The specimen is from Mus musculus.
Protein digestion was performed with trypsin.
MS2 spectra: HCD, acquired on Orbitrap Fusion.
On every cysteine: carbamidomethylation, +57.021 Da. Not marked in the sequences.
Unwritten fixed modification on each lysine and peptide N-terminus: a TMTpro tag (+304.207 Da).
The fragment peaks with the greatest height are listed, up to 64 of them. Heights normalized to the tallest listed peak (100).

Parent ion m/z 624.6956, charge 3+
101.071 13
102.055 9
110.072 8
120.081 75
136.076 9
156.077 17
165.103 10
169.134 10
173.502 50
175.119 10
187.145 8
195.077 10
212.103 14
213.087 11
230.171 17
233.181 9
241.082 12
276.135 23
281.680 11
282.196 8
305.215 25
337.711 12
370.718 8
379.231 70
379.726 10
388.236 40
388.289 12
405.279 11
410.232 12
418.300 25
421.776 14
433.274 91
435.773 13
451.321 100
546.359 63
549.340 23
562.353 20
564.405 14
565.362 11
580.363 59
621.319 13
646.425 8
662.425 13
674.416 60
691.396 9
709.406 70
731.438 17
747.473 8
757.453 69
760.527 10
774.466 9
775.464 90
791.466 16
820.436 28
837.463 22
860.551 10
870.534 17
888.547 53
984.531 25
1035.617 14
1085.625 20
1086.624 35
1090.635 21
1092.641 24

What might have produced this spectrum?
QLQTLFQEEK
Estimated probability: 0.99
Other possibilities: n/a

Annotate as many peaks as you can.
101.071 Q immonium, 102.055 E immonium, 120.081 F immonium, 276.135 FQ internal, 281.680 y2-18^2+, 305.215 whole tag, 405.279 a1, 410.232 y4-18^2+, 433.274 b1, 451.321 y1, 546.359 b2, 562.353 y2-18, 580.363 y2, 646.425 a3, 674.416 b3, 691.396 y3-18, 709.406 y3, 747.473 a4, 757.453 b4-18, 775.464 b4, 820.436 y4-17, 837.463 y4, 860.551 a5, 870.534 b5-18, 888.547 b5, 984.531 y5, 1035.617 b6

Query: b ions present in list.
b1, b2, b3, b4, b5 and b6.

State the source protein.
UDP-glucose:glycoprotein glucosyltransferase 1 (Uggt1, Q6P5E4), residues 1522 to 1531.

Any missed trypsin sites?
It has none.